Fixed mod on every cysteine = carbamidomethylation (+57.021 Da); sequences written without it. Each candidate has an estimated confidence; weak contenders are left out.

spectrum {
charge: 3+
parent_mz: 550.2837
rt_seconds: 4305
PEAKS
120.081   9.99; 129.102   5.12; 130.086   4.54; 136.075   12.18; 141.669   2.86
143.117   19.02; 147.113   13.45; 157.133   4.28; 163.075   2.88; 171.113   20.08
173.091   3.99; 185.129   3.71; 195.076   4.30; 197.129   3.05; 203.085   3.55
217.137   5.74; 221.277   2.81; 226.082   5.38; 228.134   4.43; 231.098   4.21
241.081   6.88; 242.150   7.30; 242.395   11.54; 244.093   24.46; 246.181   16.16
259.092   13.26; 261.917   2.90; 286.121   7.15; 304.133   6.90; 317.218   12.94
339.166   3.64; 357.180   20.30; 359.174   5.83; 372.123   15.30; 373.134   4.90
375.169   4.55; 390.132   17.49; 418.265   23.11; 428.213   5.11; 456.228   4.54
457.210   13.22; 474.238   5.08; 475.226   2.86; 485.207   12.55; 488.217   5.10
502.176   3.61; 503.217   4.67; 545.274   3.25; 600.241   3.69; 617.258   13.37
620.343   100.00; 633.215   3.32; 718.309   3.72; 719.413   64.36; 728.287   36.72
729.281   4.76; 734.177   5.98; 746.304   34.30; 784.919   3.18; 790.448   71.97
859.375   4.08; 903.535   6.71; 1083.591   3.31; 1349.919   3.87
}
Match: EEMINELAVAMTAVK
Chance of being right: 0.99
Modifications: none; Error: +4.9 ppm; Share of listed intensity explained: 81%; Bond coverage: 12 of 14; Species: Homo sapiens; Neutral mass: 1647.829 Da; Stretches of unproven order: A10-M11
Identified fragments:
129.10,y1-H2O
130.09,y1-NH3
143.12,int AV-CO
147.11,y1
157.13,int LA-CO
171.11,int AV
173.09,int TA
185.13,int LA
203.09,int AM
226.08,int NE-H2O
228.13,int IN
231.10,a2
241.08,b2-H2O
242.15,int AVA
244.09,int NE
246.18,y2
259.09,b2
286.12,int AMT-H2O
304.13,int AMT
317.22,y3
359.17,int MIN
372.12,b3-H2O
375.17,int AMTA
390.13,b3
418.27,y4
428.21,int NELA
485.21,b4-H2O
488.22,int EMIN
503.22,b4
617.26,b5
620.34,y6
718.31,a6
719.41,y7
728.29,b6-H2O
729.28,b6-NH3
746.30,b6
790.45,y8
903.54,y9

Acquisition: The sample derives from Homo sapiens. The sample: strain: HCA2-hTert; material: primary fibroblasts; genotype: wild type; treatment: heavy SILAC labeling (13C6 Arg, 13C6 Lys); time: 4 days of labeling; medium: SILAC MEM with 15% dialyzed FBS; setting: confluent quiescent culture; fraction: 4. Fragmentation technique: HCD.